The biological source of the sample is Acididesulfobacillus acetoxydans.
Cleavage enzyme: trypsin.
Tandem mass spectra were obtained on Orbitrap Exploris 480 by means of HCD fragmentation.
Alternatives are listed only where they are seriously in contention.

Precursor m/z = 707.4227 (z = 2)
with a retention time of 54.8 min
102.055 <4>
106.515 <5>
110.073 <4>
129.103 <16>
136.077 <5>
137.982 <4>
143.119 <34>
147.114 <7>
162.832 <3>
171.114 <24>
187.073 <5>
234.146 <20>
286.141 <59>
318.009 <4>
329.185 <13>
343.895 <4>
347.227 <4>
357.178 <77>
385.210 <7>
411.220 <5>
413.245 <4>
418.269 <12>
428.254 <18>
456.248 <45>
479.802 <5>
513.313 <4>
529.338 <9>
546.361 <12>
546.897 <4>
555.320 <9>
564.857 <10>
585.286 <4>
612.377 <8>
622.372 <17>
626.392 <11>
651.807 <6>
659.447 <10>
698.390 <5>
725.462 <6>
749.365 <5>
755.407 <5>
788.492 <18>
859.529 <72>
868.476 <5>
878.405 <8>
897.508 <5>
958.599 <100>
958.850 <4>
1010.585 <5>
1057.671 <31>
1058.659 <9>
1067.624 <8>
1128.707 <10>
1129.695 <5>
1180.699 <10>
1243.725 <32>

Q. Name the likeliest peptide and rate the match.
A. AVDAVVAELKAISK
Match probability: 0.99
Next best: nothing close

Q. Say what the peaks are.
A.
mz,ion
102.06,Imm-E
129.10,y1-H2O
143.12,a2
147.11,y1
171.11,b2
187.07,internal DA
234.15,y2
286.14,b3
329.19,a4
347.23,y3
357.18,b4
385.21,internal VDAV
413.25,internal VAEL
418.27,y4
428.25,a5
456.25,b5
479.80,y9++
529.34,y10++
546.36,y5
555.32,b6
564.86,y11++
622.37,y12++
659.45,y6
788.49,y7
859.53,y8
868.48,b9
958.60,y9
1057.67,y10
1067.62,b11
1128.71,y11
1180.70,b12
1243.73,y12

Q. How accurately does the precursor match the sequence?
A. Taking 707.4192 as the calculated m/z, the error equals +4.9 ppm.